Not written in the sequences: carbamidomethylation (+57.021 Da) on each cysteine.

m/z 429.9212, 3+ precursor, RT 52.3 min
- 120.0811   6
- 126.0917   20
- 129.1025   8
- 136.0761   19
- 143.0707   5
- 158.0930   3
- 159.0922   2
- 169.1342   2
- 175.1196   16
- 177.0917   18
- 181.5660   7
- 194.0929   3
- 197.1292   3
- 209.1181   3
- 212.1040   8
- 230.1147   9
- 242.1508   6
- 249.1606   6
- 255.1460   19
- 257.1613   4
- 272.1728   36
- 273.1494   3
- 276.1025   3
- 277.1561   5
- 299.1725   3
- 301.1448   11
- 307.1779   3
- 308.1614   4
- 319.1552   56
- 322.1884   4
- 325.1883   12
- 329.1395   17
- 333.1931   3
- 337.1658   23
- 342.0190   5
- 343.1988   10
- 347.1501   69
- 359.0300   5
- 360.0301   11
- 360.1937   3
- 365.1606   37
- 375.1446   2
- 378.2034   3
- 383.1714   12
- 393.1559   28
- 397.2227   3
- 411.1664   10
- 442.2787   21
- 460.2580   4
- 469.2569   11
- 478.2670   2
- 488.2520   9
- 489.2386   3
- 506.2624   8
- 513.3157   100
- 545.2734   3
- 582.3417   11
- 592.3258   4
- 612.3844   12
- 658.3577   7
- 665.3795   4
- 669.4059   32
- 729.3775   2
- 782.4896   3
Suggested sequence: QTIYLGVAK(+42.01)PR
Conf.: almost certain
Molecular formula: C59H98N16O16
Mass error: +5.5 ppm
Matched intensity: 48%
Bonds covered: 9 of 10
Species: Saccharomyces cerevisiae
Observed mass: 1286.742 Da
Fragment annotation: 126.0917 -> imm(K(ac)-17), 136.0761 -> imm(Y), 158.0930 -> y(1)-17, 175.1196 -> y(1), 212.1040 -> b(2)-18, 230.1147 -> b(2), 242.1508 -> internal AK(+42.01), 249.1606 -> internal IY-28, 255.1460 -> y(2)-17, 257.1613 -> y(4)^2, 272.1728 -> y(2), 277.1561 -> internal IY, 325.1883 -> b(3)-18, 343.1988 -> b(3), 360.1937 -> internal TIY-18, 378.2034 -> internal TIY, 442.2787 -> y(3), 478.2670 -> a(4), 488.2520 -> b(4)-18, 489.2386 -> b(4)-17, 506.2624 -> b(4), 513.3157 -> y(4), 612.3844 -> y(5), 658.3577 -> b(6)-18, 669.4059 -> y(6), 782.4896 -> y(7)

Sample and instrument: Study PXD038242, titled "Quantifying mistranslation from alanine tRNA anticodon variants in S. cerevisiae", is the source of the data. Organism: Saccharomyces cerevisiae. Sample conditions: material: cells; medium: medium lacking leucine and uracil. Digestion: trypsin. MS2 spectra: HCD, acquired on Orbitrap Eclipse.